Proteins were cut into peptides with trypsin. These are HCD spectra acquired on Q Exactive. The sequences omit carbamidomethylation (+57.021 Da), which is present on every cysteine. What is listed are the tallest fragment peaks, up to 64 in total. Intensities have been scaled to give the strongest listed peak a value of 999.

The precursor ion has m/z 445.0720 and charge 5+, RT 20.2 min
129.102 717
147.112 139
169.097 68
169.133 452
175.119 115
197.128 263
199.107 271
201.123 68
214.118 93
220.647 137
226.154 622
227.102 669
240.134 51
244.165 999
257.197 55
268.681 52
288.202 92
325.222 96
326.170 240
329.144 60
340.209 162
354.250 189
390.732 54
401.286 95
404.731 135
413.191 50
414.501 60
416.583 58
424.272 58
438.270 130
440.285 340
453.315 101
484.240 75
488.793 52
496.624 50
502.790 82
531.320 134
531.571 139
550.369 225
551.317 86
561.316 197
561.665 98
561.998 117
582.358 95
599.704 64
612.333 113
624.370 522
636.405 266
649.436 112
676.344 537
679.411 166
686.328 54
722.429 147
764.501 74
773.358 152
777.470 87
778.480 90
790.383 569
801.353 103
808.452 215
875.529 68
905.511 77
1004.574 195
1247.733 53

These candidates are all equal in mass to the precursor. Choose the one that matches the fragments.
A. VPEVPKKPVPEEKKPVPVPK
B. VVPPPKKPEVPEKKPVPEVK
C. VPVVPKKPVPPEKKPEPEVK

A, which is VPEVPKKPVPEEKKPVPVPK.

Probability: 99%
Peak labels: 129.10 = y1-H2O; 147.11 = y1; 169.13 = a2; 197.13 = b2; 220.65 = y4++; 226.15 = y2-H2O; 244.17 = y2; 325.22 = y3-H2O; 326.17 = b3; 354.25 = int. PKK; 416.58 = y11+++; 438.27 = b8++; 440.29 = y4; 453.32 = int. VPKK; 484.24 = int. PEEK; 550.37 = int. PKKPV; 551.32 = int. PEVPK; 561.67 = b15+++; 562.00 = b15+++ isotope; 599.70 = y16+++; 612.33 = int. PEEKK; 624.37 = y11++; 636.41 = y6; 679.41 = int. PEVPKK; 722.43 = y13++; 764.50 = y7; 777.47 = y14-H2O++; 778.48 = b7; 875.53 = b8; 1247.73 = y11